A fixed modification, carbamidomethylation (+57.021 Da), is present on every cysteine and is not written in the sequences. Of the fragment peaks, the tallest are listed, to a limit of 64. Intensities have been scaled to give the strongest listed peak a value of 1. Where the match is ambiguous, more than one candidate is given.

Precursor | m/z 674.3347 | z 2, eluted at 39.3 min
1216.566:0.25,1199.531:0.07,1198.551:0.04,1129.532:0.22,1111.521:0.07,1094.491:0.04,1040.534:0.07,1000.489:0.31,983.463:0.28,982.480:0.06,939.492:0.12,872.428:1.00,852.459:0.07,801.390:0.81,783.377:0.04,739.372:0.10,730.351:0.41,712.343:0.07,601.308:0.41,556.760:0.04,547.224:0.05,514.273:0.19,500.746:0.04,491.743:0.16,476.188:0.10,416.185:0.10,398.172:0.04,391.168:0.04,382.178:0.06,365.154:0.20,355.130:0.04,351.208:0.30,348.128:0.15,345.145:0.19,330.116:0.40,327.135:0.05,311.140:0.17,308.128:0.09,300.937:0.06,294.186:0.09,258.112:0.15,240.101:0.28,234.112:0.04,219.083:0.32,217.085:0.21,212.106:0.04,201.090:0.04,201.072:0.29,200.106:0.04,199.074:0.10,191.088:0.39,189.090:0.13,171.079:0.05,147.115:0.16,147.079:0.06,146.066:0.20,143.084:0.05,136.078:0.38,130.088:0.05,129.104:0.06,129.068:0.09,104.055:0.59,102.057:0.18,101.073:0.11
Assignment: SGYTSIDTAAAYK, probability 90%
Mods: none
Theoretical neutral mass: 1346.6354 Da
Bond coverage: 5 of 12
Neutral mass: 1346.655 Da
Annotated peaks:
1216.566:0.25 [?],1199.531:0.07 [?],1198.551:0.04 [?],1129.532:0.22 [?],1111.521:0.07 [?],1094.491:0.04 [?],1040.534:0.07 [y10],1000.489:0.31 [?],983.463:0.28 [?],982.480:0.06 [?],939.492:0.12 [y9],872.428:1.00 [?],852.459:0.07 [y8],801.390:0.81 [?],783.377:0.04 [?],739.372:0.10 [y7],730.351:0.41 [?],712.343:0.07 [?],601.308:0.41 [?],556.760:0.04 [?],547.224:0.05 [?],514.273:0.19 [?],500.746:0.04 [?],491.743:0.16 [?],476.188:0.10 [?],416.185:0.10 [?],398.172:0.04 [?],391.168:0.04 [b4-18],382.178:0.06 [?],365.154:0.20 [?],355.130:0.04 [?],351.208:0.30 [?],348.128:0.15 [?],345.145:0.19 [?],330.116:0.40 [?],327.135:0.05 [?],311.140:0.17 [?],308.128:0.09 [b3],300.937:0.06 [?],294.186:0.09 [?],258.112:0.15 [?],240.101:0.28 [?],234.112:0.04 [?],219.083:0.32 [?],217.085:0.21 [?],212.106:0.04 [?],201.090:0.04 [?],201.072:0.29 [?],200.106:0.04 [?],199.074:0.10 [?],191.088:0.39 [?],189.090:0.13 [?],171.079:0.05 [?],147.115:0.16 [y1],147.079:0.06 [?],146.066:0.20 [?],143.084:0.05 [?],136.078:0.38 [Imm-Y],130.088:0.05 [y1-17],129.104:0.06 [y1-18],129.068:0.09 [?],104.055:0.59 [?],102.057:0.18 [?],101.073:0.11 [?]
Another precursor seems to contribute: MSEQAAESYGFK (2+), giving b2 at 219.083, y2 at 294.186, b3 at 348.128, y3 at 351.208, b4 at 476.188, y4 at 514.273, b5 at 547.224, y5 at 601.308, y6 at 730.351, y7 at 801.390, y8 at 872.428, y9 at 1000.489, y10 at 1129.532, y11 at 1216.566

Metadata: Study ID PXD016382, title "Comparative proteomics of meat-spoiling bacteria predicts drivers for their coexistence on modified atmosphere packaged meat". Proteolysis was carried out with trypsin. Mass spectrometer Q Exactive HF-X, fragmentation HCD.